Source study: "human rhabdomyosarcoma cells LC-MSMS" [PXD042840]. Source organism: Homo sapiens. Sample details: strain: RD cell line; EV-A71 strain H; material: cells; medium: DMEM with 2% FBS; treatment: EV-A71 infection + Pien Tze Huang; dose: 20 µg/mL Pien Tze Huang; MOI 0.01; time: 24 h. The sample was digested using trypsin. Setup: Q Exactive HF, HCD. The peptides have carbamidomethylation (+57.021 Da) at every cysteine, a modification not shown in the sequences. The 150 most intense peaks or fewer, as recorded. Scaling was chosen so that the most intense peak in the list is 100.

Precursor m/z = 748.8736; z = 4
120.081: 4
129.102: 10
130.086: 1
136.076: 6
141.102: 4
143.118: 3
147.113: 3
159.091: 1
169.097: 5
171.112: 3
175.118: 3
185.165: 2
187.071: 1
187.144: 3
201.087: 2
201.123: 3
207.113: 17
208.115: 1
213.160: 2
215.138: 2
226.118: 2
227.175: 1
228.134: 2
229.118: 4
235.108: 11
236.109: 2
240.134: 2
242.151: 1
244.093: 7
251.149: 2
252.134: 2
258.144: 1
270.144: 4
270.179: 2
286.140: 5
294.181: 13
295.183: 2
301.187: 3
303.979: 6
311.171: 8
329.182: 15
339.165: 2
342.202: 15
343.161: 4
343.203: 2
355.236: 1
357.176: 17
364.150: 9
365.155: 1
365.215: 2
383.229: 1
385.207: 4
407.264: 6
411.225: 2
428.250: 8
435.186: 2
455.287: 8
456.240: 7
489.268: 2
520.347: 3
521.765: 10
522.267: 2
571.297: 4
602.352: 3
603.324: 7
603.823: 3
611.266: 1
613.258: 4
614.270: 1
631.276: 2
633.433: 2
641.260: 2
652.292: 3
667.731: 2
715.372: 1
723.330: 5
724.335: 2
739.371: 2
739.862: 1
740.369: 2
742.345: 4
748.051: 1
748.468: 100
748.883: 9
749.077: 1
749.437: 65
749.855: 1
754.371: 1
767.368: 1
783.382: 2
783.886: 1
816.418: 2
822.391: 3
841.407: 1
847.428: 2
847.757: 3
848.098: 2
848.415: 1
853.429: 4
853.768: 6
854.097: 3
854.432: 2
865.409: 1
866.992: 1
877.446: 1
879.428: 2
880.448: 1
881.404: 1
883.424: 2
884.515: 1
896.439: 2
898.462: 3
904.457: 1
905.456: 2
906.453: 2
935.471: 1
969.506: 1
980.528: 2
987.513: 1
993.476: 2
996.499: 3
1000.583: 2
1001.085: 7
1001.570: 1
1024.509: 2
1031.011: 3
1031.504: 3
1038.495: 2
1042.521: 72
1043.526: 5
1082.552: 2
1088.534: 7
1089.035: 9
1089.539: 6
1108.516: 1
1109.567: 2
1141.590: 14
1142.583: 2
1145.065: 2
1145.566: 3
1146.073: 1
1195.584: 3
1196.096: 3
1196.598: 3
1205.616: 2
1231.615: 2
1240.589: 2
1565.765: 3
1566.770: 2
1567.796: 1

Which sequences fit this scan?
SFEAPATIN[Deamidated]SASLHPEKEFLVAGGEDFK [98%]

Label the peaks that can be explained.
- 120.081: F immonium
- 129.102: y(1)-H2O
- 130.086: y(1)-NH3
- 147.113: y(1)
- 207.113: a(2)
- 208.115: a(2) iso1
- 228.134: VAG internal
- 235.108: b(2)
- 236.109: b(2) iso1
- 240.134: APA internal
- 244.093: GGE internal
- 252.134: PAT-H2O internal
- 270.144: PAT internal
- 294.181: y(2)
- 295.183: y(2) iso1
- 364.150: b(3)
- 365.155: b(3) iso1
- 383.229: PATI internal
- 435.186: b(4)
- 489.268: EFLV internal
- 652.292: y(6)
- 723.330: y(7)
- 724.335: y(7) iso1
- 783.382: y(14)^2+
- 783.886: y(14)^2+ iso1
- 822.391: y(8)
- 853.429: y(24)^3+
- 853.768: y(24)^3+ iso1
- 854.097: y(24)^3+ iso2
- 854.432: y(24)^3+ iso3
- 935.471: y(9)
- 987.513: y(18)^2+
- 1031.011: y(19)^2+
- 1031.504: y(19)^2+ iso1
- 1082.552: y(10)
- 1088.534: y(20)^2+
- 1089.035: y(20)^2+ iso1
- 1089.539: y(20)^2+ iso2
- 1145.065: y(21)^2+
- 1145.566: y(21)^2+ iso1
- 1146.073: y(21)^2+ iso2
- 1195.584: y(22)^2+
- 1196.096: y(22)^2+ iso1
- 1196.598: y(22)^2+ iso2
- 1565.765: y(14)
- 1566.770: y(14) iso1

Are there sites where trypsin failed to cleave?
Yes, 1: after K17.

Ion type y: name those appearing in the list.
y1, y2, y6, y7, y8, y9, y10, y14, y18, y19, y20, y21, y22 and y24.